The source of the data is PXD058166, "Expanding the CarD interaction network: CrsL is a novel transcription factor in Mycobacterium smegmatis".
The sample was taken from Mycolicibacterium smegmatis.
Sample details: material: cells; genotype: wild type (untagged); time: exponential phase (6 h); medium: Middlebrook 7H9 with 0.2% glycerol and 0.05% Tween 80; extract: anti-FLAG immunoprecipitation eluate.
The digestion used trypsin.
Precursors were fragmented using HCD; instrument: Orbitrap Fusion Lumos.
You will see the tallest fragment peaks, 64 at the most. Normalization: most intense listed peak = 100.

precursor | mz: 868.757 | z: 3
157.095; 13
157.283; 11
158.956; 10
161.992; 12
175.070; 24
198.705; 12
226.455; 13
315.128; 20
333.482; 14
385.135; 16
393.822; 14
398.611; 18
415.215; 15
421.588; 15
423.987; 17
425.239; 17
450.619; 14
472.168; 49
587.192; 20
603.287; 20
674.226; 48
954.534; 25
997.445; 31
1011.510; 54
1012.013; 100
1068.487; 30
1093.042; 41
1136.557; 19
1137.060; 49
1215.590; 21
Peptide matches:
- SSGTSYPDVLKC(cam)LKAPILSDSSC(triox)K, probability 40%
Measured neutral mass: 2603.249 Da
Fragment ions:
b2 175.070
b4-H2O 315.128
y3 385.135
PDVL internal 425.239
y4 472.168
y5 587.192
y6 674.226
y9 997.445
y18++ 1011.510
y18++ isotope 1012.013
y10 1068.487
y19++ 1093.042
y20++ 1136.557
y20++ isotope 1137.060
y22++ 1215.590